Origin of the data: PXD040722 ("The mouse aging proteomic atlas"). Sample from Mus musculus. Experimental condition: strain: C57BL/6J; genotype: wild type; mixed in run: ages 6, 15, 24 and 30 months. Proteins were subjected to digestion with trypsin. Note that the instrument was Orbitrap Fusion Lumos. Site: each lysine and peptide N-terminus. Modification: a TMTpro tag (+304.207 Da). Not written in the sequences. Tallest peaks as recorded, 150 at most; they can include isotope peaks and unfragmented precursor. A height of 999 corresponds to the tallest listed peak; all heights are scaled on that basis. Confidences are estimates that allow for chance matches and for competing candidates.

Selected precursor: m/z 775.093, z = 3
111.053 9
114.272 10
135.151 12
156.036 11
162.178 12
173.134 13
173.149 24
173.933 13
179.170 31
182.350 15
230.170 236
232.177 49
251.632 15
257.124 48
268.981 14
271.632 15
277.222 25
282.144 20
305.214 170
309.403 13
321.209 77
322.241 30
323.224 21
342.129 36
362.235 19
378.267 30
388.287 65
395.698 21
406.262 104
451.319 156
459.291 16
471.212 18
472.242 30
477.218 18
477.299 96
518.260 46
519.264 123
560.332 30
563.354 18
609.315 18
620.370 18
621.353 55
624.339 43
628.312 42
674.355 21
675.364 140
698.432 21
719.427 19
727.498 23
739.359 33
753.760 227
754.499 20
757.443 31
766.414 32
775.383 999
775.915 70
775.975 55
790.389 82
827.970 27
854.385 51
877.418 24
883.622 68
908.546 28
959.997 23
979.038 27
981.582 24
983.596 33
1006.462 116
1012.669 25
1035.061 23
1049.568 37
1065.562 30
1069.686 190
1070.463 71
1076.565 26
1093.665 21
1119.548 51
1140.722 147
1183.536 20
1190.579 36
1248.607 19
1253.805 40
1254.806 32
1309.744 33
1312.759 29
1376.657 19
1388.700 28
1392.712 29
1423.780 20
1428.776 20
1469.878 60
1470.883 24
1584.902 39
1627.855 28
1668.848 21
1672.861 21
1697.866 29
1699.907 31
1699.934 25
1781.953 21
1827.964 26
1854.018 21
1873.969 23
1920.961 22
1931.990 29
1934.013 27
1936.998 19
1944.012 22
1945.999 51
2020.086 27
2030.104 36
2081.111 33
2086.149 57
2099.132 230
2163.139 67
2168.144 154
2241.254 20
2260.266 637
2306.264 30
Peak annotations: 451.319 y1 +K, 883.622 y2 +K, 1012.669 y3 +E, 1069.686 y4 +G, 1140.722 y5 +A, 1253.805 y6 +I, 1469.878 y8 +SE, 1584.902 y9 +N(deam), 1699.934 y10 +D, 406.262 b1 +T, 477.299 b2 +A, 624.339 b3 +M(ox), 739.359 b4 +D, 854.385 b5 +N(deam), 1070.463 b7 +SE, 1183.536 b8 +I, 1854.018 y12-64, 459.291 b2-18, 560.332 b3-64, 675.364 b4-64, 790.389 b5-64, 877.418 b6-64, 1006.462 b7-64, 1119.548 b8-64, 1190.579 b9-64, 1376.657 b11-64, 378.267 a1, 753.760 parent-64^3, 305.214 whole tag, 135.151 tag reporter, 1254.806 y6+i, 1470.883 y8+i
Possible sequences:
1. TAM(ox)DN(deam)SEIAGEKK | 99%
Monoisotopic mass: 2322.2559 Da
Share of listed intensity explained: 32%
Backbone bonds with an ion: 11 of 12
Protein: MICOS complex subunit Mic60 (Immt, Q8CAQ8)
Species: Mus musculus